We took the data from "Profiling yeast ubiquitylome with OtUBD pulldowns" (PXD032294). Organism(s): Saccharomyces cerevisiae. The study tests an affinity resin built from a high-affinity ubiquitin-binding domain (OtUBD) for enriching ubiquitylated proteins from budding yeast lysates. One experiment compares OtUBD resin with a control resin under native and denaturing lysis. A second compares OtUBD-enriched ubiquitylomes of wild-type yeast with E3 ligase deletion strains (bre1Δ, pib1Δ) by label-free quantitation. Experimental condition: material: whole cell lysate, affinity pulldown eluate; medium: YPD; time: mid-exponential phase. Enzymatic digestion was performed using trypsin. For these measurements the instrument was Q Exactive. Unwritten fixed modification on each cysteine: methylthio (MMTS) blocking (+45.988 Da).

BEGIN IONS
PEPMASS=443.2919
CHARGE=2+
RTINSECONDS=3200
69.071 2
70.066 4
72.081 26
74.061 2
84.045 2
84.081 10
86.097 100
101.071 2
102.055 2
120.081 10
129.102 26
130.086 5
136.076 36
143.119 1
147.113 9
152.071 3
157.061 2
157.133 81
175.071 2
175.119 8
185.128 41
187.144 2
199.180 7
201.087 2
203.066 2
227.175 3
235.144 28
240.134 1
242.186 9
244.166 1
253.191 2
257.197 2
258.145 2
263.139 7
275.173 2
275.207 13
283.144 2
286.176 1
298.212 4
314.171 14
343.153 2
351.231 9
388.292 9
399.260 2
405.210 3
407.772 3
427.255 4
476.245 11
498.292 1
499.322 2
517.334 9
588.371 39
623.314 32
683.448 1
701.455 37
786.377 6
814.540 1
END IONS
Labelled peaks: 147.113 (y1+) | 275.207 (y2+) | 388.292 (y3+) | 517.334 (y4+) | 588.371 (y5+) | 701.455 (y6+) | 351.231 (y6++) | 814.540 (y7+) | 407.772 (y7++) | 185.128 (b2+) | 298.212 (b3+) | 498.292 (b5+) | 129.102 (y1-H2O+) | 130.086 (y1-NH3+) | 257.197 (y2-H2O+) | 499.322 (y4-H2O+) | 286.176 (y5-NH3++) | 683.448 (y6-H2O+) | 399.260 (y7-NH3++) | 157.133 (a2+) | 199.180 (LI-CO internal) | 201.087 (AE internal) | 227.175 (LI internal) | 242.186 (IK internal) | 314.171 (IAE internal) | 427.255 (LIAE internal) | 84.045 (imm. E-H2O) | 84.081 (imm. K-NH3) | 86.097 (imm. L/I) | 102.055 (imm. E)
What it could be:
1. ALIAEIKK 50%
2. ALLAEIKK 50%
These differ only by I and L, which have the same mass.
Neutral mass: 884.569 Da
Looks chimeric with: VYFATER, charge 2, m/z 443.23; its peaks: 175.119 (y1+) | 263.139 (b2+) | 405.210 (y3+) | 476.245 (y4+) | 623.314 (y5+) | 786.377 (y6+)